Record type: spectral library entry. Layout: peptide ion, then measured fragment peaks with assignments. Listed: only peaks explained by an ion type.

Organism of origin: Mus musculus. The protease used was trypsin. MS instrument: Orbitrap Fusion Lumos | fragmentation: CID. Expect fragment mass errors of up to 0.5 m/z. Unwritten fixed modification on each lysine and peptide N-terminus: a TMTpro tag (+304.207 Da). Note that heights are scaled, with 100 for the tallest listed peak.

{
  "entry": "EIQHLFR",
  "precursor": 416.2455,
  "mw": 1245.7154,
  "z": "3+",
  "peakList": [[286.9,37,"y4++"],[322.2,29,"y2+"],[407.0,100,"b4++ or y6++"],[410.6,88,"p-H2O+++"],[434.2,39,"b1+"],[435.2,41,"y3+"],[436.2,13,"y3+ iso1"],[463.7,28,"b5++"],[572.3,52,"y4+"],[573.3,22,"y4+ iso1"],[675.4,28,"b3+"],[676.4,11,"b3+ iso1"],[700.4,4,"y5+"]]
}
ID confidence: 98%